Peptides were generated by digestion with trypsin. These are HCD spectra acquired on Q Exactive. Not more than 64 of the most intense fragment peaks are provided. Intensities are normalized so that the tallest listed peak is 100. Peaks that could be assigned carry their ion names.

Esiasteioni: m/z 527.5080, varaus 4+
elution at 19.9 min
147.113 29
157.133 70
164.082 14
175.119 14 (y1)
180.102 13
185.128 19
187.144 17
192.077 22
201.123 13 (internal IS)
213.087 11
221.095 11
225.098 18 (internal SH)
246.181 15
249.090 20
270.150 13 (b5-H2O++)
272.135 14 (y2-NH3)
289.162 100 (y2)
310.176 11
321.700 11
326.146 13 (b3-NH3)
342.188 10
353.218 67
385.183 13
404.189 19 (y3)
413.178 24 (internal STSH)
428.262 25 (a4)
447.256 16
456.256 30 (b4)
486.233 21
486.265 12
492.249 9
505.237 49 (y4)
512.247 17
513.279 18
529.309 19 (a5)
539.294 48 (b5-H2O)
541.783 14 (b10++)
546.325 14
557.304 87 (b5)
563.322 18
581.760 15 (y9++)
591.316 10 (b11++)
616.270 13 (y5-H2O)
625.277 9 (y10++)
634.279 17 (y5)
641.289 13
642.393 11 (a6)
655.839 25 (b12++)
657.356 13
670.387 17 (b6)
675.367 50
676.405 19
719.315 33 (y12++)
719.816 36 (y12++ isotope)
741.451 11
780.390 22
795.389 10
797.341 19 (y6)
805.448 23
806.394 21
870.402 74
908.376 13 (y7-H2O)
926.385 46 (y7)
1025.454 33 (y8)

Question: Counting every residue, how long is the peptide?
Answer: A total of 18 residues.

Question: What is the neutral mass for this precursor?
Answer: Take the m/z, subtract 1.00728, multiply what remains by 4, and you get 2106.003 Da.

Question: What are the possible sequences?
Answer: {"ERGITISTSHVEYETDNR": "99%"}

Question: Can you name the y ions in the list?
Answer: y1, y2, y3, y4, y5, y6, y7, y8, y9, y10 and y12.

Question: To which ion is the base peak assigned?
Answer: The identity of the m/z 289.162 peak is y2: the last 2 residues (NR), charge 1+.

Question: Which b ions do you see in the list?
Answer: b4, b5, b6, b10, b11 and b12.